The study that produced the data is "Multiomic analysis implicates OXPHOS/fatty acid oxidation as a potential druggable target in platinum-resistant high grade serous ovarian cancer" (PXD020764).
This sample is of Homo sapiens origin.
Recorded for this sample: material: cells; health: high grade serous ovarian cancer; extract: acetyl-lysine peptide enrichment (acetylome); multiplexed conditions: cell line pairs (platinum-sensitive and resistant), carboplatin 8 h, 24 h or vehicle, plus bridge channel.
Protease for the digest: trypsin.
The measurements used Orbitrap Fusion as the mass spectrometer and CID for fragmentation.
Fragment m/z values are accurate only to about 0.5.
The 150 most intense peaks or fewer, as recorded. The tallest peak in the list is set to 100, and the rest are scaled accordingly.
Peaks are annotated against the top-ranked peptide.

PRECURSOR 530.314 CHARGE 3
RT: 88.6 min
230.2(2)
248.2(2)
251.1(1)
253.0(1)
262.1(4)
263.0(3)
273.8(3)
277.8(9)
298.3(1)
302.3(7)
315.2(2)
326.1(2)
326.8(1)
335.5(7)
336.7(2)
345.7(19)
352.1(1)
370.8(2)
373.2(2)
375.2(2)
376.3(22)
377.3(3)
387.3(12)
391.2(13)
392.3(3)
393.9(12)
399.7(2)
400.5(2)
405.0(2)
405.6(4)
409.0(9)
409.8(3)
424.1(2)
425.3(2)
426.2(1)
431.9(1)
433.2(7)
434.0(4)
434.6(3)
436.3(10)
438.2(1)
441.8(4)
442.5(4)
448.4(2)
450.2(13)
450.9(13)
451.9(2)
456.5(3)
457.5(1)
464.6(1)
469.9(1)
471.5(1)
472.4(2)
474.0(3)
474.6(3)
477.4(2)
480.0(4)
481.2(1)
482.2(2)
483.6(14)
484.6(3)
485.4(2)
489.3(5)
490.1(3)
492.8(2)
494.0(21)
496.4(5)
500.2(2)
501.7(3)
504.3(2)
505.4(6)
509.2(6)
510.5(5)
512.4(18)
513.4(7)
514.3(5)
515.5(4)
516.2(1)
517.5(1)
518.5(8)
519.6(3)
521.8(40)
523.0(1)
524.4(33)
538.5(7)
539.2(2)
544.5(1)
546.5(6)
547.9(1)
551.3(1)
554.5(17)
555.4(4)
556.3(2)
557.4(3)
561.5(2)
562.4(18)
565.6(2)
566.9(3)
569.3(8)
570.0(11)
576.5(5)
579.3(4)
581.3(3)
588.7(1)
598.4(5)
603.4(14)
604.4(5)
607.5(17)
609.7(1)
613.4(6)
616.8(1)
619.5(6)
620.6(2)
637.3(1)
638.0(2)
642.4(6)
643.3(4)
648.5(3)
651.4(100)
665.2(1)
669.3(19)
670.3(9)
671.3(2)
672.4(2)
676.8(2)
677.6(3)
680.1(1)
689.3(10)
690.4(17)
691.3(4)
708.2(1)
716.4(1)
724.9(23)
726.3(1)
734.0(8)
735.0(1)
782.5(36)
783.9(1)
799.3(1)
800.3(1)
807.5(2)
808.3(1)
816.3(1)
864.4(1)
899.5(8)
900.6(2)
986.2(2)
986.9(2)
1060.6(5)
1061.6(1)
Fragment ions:
m/z 376.3: y1 +K(+229.16)
m/z 546.5: y2 +K(+42.01)
m/z 603.4: y3 +G
m/z 690.4: y4 +S
m/z 345.7: y4^2
m/z 450.9: y6^2 +PL
m/z 1060.6: y7 +C(+57.02)
m/z 689.3: b3 +(+229.16)-WLC(+57.02)
m/z 899.5: b5 +PL
m/z 450.2: b5^2
m/z 494.0: b6^2 +S
m/z 607.5: b8^2 +GK(+42.01)
m/z 521.8: y7-H2O^2 or b7^2
m/z 524.4: precursor-H2O^3
m/z 377.3: y1 13C
m/z 604.4: y3 13C
m/z 691.3: y4 13C
m/z 1061.6: y7 13C
Likeliest peptide: (+229.16)-WLC(+57.02)PLSGK(+42.01)K(+229.16) (98%)
Modified residues: a TMT 6/10/11-plex tag on the N-terminus, carbamidomethylation on C3, acetylation on K8 and a TMT 6/10/11-plex tag on K9
Elemental formula: C68[13C]8H123N15[15N]2O17S
Bonds covered: 6 of 8
Protein match: Serrate RNA effector molecule homolog (SRRT, Q9BXP5)
Species: Homo sapiens